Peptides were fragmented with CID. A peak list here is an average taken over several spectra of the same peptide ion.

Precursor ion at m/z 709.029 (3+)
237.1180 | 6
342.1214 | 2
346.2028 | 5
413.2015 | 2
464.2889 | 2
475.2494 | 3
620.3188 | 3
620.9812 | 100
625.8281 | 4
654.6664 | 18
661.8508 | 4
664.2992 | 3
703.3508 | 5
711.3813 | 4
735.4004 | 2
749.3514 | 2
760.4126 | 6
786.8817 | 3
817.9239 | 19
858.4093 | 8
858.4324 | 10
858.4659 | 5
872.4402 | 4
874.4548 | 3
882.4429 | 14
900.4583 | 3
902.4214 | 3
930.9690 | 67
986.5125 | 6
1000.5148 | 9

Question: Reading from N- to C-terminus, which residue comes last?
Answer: Residue: lysine (K).

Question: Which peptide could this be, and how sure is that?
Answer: YTPEDVVAHIQHLFEGAAK
Probability: 99%

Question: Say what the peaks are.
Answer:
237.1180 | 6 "a2"
342.1214 | 2 "PED internal"
346.2028 | 5 "y4"
413.2015 | 2 "?"
464.2889 | 2 "?"
475.2494 | 3 "y5"
620.3188 | 3 "?"
620.9812 | 100 "y17^3+"
625.8281 | 4 "y11^2+"
654.6664 | 18 "y18^3+"
661.8508 | 4 "?"
664.2992 | 3 "?"
703.3508 | 5 "prec-17^3+"
711.3813 | 4 "?"
735.4004 | 2 "y7"
749.3514 | 2 "?"
760.4126 | 6 "y14^2+"
786.8817 | 3 "?"
817.9239 | 19 "y15^2+"
858.4093 | 8 "?"
858.4324 | 10 "?"
858.4659 | 5 "?"
872.4402 | 4 "y8"
874.4548 | 3 "?"
882.4429 | 14 "y16^2+"
900.4583 | 3 "?"
902.4214 | 3 "?"
930.9690 | 67 "y17^2+"
986.5125 | 6 "?"
1000.5148 | 9 "y9"